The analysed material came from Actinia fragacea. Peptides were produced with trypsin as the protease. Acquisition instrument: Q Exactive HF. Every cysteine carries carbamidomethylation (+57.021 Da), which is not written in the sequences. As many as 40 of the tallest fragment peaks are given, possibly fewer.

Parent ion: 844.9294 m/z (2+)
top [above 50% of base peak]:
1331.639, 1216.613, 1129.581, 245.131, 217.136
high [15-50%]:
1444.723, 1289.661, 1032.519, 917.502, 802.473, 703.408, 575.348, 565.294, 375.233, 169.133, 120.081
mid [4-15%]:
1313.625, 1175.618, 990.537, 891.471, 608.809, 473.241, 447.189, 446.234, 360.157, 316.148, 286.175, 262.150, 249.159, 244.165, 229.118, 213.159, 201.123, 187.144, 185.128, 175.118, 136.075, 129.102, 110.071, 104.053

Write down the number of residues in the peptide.
Residues: 15.

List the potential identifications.
IMLDSPDDVQSIISR - 99%

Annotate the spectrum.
[(104.053, "M immonium"), (175.118, "y1"), (201.123, "internal SI"), (217.136, "a2"), (229.118, "internal LD"), (245.131, "b2"), (262.150, "y2"), (316.148, "internal LDS"), (360.157, "internal MLD"), (375.233, "y3"), (447.189, "internal MLDS"), (473.241, "b4"), (565.294, "y10^2"), (575.348, "y5"), (608.809, "y11^2"), (703.408, "y6"), (802.473, "y7"), (917.502, "y8"), (1032.519, "y9"), (1129.581, "y10"), (1216.613, "y11"), (1313.625, "y12-H2O"), (1331.639, "y12"), (1444.723, "y13")]

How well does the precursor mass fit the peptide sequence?
-0.5 ppm, based on a calculated m/z of 844.9298.